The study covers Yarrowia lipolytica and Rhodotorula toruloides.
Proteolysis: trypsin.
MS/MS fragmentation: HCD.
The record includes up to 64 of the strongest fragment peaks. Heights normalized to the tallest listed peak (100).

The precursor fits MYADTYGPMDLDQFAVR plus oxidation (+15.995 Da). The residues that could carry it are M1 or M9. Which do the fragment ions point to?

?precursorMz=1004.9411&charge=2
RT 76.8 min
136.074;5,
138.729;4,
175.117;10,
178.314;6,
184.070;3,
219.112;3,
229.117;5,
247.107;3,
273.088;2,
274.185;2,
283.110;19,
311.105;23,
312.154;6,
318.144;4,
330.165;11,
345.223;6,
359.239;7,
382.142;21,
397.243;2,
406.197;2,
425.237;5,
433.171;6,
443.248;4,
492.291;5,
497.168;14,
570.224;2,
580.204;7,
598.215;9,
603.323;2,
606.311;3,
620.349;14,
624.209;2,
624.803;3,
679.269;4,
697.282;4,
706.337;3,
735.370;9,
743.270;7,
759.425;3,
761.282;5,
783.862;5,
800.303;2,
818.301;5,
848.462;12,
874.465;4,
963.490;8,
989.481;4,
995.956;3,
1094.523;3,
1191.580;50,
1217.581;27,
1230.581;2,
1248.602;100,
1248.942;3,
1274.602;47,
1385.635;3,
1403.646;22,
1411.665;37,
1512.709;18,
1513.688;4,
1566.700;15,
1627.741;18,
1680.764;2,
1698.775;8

The modification is assigned to M1: M(ox)YADTYGPMDLDQFAVR. The modification must be on M1, not on M9, to fit y10 at 1191.580, y11 at 1248.602 and y12 at 1411.665.

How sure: firm, 99%
Ion assignments:
175.117 y1
274.185 y2
345.223 y3
492.291 y4
620.349 y5
735.370 y6
848.462 y7
963.490 y8
1094.523 y9
1191.580 y10
1248.602 y11
624.803 y11 2+
1411.665 y12
706.337 y12 2+
1512.709 y13
1627.741 y14
1698.775 y15
311.105 b2
382.142 b3
497.168 b4
598.215 b5
761.282 b6
818.301 b7
603.323 y5-NH3
1230.581 y11-H2O
1680.764 y15-H2O
247.107 b2-CH4SO
318.144 b3-CH4SO
433.171 b4-CH4SO
580.204 b5-H2O
697.282 b6-CH4SO
743.270 b6-H2O
283.110 a2
570.224 a5
219.112 int. FA
229.117 int. DL
136.074 immonium Y